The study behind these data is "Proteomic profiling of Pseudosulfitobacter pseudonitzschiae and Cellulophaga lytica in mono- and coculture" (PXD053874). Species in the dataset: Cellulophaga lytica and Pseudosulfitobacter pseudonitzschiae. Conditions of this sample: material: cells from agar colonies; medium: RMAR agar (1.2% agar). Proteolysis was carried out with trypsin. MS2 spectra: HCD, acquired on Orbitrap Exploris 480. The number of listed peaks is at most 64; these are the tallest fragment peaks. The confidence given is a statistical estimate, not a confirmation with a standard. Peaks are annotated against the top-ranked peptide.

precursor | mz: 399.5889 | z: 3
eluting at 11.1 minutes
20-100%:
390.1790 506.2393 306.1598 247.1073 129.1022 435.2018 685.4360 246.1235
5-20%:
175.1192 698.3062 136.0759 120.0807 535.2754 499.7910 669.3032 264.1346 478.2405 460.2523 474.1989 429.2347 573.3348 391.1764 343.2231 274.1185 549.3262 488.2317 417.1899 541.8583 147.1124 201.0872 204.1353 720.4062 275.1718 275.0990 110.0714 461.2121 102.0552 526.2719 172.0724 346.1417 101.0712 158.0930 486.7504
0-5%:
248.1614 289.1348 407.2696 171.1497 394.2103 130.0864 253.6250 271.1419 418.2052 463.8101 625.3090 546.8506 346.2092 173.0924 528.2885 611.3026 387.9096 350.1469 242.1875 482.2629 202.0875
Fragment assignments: 158.0930 y1-NH3; 172.0724 b2; 175.1192 y1; 271.1419 b3; 343.2231 y6^2; 407.2696 y7^2; 463.8101 y8^2; 541.8583 y10^2; 685.4360 y6
Candidate: NGVLKPATLKR [highly likely]
PTMs: none; Calculated mass: 1195.7401 Da; Precursor mass error: +4.0 ppm; Explained intensity: 11%; Bonds covered: 6 of 10; Protein's organism: Cellulophaga lytica